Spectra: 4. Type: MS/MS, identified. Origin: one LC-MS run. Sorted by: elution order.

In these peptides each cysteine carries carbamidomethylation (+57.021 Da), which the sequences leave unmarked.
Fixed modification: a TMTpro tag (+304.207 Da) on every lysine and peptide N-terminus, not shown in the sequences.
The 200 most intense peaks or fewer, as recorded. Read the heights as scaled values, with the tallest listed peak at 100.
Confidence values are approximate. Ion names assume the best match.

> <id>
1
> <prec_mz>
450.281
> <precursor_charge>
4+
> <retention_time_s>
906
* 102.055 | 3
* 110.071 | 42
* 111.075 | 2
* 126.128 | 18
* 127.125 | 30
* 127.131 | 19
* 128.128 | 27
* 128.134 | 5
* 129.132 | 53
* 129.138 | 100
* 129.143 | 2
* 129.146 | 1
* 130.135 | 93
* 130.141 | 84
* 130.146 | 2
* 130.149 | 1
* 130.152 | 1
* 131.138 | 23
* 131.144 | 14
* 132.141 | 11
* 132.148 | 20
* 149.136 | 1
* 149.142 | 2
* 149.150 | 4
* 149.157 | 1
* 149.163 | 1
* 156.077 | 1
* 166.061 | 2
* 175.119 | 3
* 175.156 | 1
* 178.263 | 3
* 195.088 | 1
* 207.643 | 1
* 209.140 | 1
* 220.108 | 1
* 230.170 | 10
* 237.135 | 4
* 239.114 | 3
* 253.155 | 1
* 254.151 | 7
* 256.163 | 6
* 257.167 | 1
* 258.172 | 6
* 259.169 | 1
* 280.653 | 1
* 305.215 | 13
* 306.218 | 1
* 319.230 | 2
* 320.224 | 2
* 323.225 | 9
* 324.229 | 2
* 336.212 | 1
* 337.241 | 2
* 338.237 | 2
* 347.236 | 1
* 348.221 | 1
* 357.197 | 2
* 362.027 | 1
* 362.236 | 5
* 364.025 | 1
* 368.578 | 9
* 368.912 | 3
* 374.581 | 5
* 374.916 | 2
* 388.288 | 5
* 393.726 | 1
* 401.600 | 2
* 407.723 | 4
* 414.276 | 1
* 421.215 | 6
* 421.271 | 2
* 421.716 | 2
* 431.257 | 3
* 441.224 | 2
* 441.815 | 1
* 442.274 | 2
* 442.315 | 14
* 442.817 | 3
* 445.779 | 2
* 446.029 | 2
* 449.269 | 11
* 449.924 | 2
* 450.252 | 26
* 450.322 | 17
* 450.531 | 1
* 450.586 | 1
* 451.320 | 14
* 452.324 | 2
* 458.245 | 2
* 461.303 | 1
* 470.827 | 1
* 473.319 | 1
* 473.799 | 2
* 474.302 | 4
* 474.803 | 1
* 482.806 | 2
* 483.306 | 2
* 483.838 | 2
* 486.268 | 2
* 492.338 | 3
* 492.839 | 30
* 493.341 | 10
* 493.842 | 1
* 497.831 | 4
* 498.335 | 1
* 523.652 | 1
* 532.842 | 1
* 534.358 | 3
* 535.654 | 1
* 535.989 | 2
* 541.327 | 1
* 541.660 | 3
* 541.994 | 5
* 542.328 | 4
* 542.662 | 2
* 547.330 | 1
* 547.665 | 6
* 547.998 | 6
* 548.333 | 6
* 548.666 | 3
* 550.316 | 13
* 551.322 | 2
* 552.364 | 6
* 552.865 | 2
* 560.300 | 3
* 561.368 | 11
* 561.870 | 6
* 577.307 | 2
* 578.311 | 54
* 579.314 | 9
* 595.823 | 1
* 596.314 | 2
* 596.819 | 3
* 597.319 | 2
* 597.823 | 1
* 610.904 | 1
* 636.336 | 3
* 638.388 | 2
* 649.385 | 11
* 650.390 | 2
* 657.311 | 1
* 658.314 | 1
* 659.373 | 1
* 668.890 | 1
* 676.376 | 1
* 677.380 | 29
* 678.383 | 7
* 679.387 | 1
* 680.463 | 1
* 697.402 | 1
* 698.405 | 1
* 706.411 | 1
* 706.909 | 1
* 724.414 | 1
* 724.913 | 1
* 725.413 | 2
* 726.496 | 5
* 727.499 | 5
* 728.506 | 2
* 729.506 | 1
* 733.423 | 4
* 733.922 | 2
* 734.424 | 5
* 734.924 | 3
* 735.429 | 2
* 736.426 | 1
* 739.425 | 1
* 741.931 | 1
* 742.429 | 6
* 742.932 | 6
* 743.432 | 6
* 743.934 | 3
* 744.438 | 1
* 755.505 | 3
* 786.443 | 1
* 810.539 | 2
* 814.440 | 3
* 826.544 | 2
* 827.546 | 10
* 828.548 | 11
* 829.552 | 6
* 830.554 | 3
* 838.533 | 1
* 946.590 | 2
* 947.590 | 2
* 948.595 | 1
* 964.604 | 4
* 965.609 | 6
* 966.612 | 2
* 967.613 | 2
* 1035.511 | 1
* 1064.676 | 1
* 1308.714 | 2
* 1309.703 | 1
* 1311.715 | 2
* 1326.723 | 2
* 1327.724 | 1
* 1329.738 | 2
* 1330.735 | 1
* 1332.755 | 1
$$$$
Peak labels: 442.315 y2^2, 492.839 y3^2, 561.368 y4^2, 374.581 y4^3, 610.904 y5^2, 362.236 b1, 578.311 b3, 677.380 b4, 814.440 b5, 407.723 b5^2, 458.245 b6^2, 483.838 y3-H2O^2, 552.364 y4-H2O^2, 431.257 b2-H2O, 560.300 b3-H2O, 659.373 b4-H2O, 421.271 a2, 550.316 a3, 649.385 a4, 786.443 a5, 445.779 p-H2O^4, 446.029 p-NH3^4, 209.140 VH-CO internal, 237.135 VH internal, 239.114 HT internal, 534.358 TK internal, 102.055 immonium E, 110.071 immonium H, 305.215 whole tag, 126.128 reporter ion, 127.125 reporter ion, 127.131 reporter ion, 128.128 reporter ion, 128.134 reporter ion, 129.132 reporter ion, 129.138 reporter ion, 129.143 reporter ion, 130.135 reporter ion, 130.141 reporter ion, 130.146 reporter ion, 131.138 reporter ion, 131.144 reporter ion, 132.141 reporter ion, 132.148 reporter ion, 111.075 immonium H+i, 306.218 whole tag+i, 374.916 y4^3+i, 442.817 y2^2+i, 493.341 y3^2+i, 493.842 y3^2+2i, 551.322 a3+i, 552.865 y4-H2O^2+i, 561.870 y4^2+i, 579.314 b3+i, 650.390 a4+i, 678.383 b4+i, 679.387 b4+2i
Top hit: GSEVHTKK (prob. 0.99)
Mods: only the fixed ones
Chemical formula: C61[13C]21H139N15[15N]6O22

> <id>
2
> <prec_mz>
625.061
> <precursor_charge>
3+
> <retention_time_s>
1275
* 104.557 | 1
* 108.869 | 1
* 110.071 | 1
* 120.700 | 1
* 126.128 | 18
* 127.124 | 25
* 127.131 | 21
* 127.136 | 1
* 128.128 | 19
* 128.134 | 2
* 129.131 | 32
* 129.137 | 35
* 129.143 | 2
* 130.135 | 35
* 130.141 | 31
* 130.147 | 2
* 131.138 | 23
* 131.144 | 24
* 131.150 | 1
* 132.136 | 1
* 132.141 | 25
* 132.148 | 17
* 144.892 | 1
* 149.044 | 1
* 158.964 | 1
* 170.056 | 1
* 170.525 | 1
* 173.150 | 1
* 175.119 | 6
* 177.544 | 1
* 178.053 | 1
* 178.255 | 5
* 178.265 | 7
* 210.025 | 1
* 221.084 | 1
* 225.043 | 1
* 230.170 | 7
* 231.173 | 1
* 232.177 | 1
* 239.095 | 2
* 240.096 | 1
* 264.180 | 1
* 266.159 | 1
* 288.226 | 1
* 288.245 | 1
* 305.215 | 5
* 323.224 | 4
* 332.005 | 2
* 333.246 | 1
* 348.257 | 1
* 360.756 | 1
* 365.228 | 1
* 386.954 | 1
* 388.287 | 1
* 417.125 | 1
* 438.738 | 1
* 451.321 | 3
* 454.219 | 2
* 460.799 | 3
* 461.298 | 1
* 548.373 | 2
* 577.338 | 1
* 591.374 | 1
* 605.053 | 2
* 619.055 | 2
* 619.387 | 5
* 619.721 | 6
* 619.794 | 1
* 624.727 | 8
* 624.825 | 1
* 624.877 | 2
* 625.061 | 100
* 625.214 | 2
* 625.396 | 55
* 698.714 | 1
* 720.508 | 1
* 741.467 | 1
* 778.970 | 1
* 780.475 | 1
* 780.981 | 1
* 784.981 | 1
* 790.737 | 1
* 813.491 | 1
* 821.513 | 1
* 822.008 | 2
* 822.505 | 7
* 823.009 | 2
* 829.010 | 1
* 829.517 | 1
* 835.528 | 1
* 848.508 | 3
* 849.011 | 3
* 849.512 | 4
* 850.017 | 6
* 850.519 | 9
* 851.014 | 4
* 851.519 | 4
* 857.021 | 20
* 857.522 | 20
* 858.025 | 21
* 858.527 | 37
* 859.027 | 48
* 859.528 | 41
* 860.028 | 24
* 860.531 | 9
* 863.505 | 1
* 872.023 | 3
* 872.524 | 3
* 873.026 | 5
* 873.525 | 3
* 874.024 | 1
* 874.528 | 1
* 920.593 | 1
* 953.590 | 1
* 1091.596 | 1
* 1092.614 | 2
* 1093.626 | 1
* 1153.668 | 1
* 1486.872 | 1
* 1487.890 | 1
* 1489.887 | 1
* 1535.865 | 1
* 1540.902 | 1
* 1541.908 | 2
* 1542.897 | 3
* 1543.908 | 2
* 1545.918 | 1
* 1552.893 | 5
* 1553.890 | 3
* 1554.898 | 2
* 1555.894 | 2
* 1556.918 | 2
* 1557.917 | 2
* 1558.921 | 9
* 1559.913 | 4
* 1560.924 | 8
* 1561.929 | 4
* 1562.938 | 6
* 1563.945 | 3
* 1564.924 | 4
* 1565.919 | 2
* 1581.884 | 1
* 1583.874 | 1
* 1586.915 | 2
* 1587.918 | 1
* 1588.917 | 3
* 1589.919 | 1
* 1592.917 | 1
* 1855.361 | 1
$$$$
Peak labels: 175.119 y1, 720.508 y3, 360.756 y3^2, 920.593 y5, 460.799 y5^2, 741.467 y7^2, 953.590 b3, 1153.668 b5, 577.338 b5^2, 619.055 p-H2O^3, 619.387 p-NH3^3, 625.061 p^3, 305.215 whole tag, 126.128 reporter ion, 127.124 reporter ion, 127.131 reporter ion, 127.136 reporter ion, 128.128 reporter ion, 128.134 reporter ion, 129.131 reporter ion, 129.137 reporter ion, 129.143 reporter ion, 130.135 reporter ion, 130.141 reporter ion, 130.147 reporter ion, 131.138 reporter ion, 131.144 reporter ion, 131.150 reporter ion, 132.136 reporter ion, 132.141 reporter ion, 132.148 reporter ion, 461.298 y5^2+i, 619.721 p-NH3^3+i, 625.396 p^3+i
Top hit: SKEAEIKR (prob. 0.90)
Mods: only the fixed ones
Chemical formula: C64[13C]21H148N16[15N]6O23

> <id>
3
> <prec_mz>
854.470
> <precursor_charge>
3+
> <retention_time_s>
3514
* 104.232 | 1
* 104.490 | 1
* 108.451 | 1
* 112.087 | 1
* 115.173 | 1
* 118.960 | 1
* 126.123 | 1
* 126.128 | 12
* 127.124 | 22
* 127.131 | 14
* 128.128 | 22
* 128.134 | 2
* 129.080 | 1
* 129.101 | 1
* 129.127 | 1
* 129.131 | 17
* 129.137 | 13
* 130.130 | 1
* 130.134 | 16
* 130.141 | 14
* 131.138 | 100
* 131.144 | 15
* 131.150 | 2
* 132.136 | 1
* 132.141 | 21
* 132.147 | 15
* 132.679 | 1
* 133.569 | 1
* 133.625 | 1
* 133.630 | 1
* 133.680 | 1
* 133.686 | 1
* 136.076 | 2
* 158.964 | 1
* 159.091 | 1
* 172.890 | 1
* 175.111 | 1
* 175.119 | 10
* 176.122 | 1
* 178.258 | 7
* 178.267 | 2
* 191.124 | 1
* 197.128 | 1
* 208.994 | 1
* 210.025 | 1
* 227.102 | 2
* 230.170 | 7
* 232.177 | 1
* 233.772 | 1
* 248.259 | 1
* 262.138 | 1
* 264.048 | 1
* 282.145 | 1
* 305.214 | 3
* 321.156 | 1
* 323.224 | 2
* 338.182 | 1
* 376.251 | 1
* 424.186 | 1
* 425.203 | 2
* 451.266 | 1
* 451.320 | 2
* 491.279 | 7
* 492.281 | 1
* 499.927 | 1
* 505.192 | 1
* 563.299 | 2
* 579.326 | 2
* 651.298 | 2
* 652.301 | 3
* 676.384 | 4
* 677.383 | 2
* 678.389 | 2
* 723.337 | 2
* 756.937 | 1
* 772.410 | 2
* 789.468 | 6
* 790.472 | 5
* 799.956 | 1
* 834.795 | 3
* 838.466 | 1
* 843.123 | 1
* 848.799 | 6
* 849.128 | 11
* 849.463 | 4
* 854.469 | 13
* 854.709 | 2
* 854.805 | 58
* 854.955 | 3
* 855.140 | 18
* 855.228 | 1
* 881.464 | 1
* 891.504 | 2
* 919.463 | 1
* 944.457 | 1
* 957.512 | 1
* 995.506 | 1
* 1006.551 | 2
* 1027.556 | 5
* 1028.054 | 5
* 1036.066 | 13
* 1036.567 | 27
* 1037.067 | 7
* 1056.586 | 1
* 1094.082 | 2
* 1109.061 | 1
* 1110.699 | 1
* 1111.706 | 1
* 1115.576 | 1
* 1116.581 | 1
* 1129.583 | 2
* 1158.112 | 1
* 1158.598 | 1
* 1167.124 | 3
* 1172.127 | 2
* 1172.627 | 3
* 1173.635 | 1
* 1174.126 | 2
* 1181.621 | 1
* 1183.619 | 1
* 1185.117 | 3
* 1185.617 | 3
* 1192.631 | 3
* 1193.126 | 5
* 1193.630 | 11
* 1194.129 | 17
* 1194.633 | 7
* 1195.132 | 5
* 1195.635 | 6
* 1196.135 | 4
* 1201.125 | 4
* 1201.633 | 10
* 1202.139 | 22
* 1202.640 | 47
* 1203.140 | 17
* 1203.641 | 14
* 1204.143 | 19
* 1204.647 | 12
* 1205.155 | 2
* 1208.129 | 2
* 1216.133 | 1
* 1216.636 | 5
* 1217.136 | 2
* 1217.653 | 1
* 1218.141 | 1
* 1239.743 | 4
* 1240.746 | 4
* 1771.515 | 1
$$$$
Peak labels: 175.119 y1, 338.182 y2, 451.266 y3, 579.326 y4, 1110.699 y6, 1239.743 y7, 1036.066 y14^2, 376.251 b1, 491.279 b2, 321.156 y2-NH3, 1027.556 y14-NH3^2, 848.799 p-NH3^3, 854.469 p^3, 112.087 immonium R-NH3, 136.076 immonium Y, 159.091 immonium W, 305.214 whole tag, 126.123 reporter ion, 126.128 reporter ion, 127.124 reporter ion, 127.131 reporter ion, 128.128 reporter ion, 128.134 reporter ion, 129.127 reporter ion, 129.131 reporter ion, 129.137 reporter ion, 130.130 reporter ion, 130.134 reporter ion, 130.141 reporter ion, 131.138 reporter ion, 131.144 reporter ion, 131.150 reporter ion, 132.136 reporter ion, 132.141 reporter ion, 132.147 reporter ion, 176.122 y1+i, 492.281 b2+i, 849.128 p-NH3^3+i, 849.463 p-NH3^3+2i, 1028.054 y14-NH3^2+i, 1036.567 y14^2+i, 1037.067 y14^2+2i, 1111.706 y6+i, 1240.746 y7+i
Top hit: ADWSSLSRDEKVQLYR (prob. 0.99)
Mods: only the fixed ones
Chemical formula: C101[13C]14H183N27[15N]4O34

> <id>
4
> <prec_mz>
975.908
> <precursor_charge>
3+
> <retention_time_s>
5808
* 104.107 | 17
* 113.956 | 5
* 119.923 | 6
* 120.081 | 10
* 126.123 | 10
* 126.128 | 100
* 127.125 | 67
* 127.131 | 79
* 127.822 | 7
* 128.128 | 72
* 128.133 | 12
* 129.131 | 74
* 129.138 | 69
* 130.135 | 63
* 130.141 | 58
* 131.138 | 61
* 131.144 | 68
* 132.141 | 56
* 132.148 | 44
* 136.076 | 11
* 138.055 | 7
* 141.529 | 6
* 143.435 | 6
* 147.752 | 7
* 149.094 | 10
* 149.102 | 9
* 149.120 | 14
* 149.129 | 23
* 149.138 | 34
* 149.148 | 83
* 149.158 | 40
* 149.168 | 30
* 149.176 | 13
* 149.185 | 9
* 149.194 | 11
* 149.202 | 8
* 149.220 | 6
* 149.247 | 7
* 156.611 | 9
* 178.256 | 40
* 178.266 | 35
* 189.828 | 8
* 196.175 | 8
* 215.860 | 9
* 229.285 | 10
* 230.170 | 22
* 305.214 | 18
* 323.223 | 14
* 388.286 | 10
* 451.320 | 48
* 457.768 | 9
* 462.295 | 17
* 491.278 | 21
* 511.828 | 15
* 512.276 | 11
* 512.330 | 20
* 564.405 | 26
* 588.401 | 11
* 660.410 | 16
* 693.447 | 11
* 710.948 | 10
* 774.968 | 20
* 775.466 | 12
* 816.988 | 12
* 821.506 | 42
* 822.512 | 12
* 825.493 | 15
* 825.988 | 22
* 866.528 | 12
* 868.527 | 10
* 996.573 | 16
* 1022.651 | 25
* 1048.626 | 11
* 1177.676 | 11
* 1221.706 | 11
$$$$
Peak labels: 451.320 y1, 564.405 y2, 693.447 y3, 821.506 y5, 1048.626 y7, 1177.676 y8, 491.278 b2, 462.295 b3^2, 1022.651 b4, 511.828 b4^2, 660.410 b7^2, 774.968 b9^2, 825.493 b10^2, 996.573 b13^2, 305.214 whole tag, 126.123 reporter ion, 126.128 reporter ion, 127.125 reporter ion, 127.131 reporter ion, 128.128 reporter ion, 128.133 reporter ion, 129.131 reporter ion, 129.138 reporter ion, 130.135 reporter ion, 130.141 reporter ion, 131.138 reporter ion, 131.144 reporter ion, 132.141 reporter ion, 132.148 reporter ion, 775.466 b9^2+i, 822.512 y5+i, 825.988 b10^2+i
Top hit: ADKVPSLTQTVENIGAELK (prob. 0.99)
Mods: only the fixed ones
Chemical formula: C111[13C]21H224N26[15N]6O40

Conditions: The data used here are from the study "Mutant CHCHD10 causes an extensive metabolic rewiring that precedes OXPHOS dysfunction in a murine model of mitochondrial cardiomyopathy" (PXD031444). The sample originates from Mus musculus. For digestion, trypsin was used. Acquisition details: instrument Orbitrap Fusion Lumos, fragmentation HCD.